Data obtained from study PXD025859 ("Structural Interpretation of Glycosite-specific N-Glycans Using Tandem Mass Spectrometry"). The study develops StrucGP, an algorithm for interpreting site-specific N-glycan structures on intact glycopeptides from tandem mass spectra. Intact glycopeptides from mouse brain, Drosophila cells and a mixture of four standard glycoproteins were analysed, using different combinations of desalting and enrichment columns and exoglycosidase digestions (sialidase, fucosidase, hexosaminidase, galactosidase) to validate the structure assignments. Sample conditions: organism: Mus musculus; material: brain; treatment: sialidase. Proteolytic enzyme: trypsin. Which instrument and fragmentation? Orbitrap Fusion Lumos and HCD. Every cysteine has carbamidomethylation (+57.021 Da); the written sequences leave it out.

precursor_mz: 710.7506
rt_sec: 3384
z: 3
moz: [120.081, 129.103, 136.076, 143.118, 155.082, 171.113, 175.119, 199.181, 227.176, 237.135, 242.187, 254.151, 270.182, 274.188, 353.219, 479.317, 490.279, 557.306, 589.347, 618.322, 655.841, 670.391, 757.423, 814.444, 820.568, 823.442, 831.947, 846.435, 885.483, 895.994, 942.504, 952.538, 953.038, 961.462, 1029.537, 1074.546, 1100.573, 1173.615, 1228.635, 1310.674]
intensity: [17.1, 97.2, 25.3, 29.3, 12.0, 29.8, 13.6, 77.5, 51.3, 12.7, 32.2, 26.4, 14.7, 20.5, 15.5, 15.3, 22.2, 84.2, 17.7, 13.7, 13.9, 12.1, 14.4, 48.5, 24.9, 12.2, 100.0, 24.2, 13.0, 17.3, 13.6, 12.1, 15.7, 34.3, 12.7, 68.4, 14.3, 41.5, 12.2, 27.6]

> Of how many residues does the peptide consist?
19 residues.

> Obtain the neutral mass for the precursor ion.
2129.230 Da; that is (m/z − 1.00728) times 3.

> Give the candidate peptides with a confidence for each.
  LILKPGVVHVIDIDRGEEK 0.99

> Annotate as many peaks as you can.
{"129.103": "y1-H2O", "155.082": "int(PG)", "199.181": "a2", "227.176": "b2", "237.135": "int(VH)", "242.187": "int(LK)", "254.151": "int(PGV)", "353.219": "int(PGVV)", "479.317": "b9++", "490.279": "int(PGVVH)", "589.347": "int(PGVVHV)", "618.322": "y5", "655.841": "y11++", "820.568": "b8", "831.947": "y15++", "846.435": "y7", "895.994": "y16++", "952.538": "y17++", "953.038": "y17++ M+1", "961.462": "y8", "1074.546": "y9", "1173.615": "y10", "1310.674": "y11"}

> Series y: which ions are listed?
y5, y7, y8, y9, y10, y11, y15, y16 and y17.

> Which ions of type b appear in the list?
b2, b8 and b9.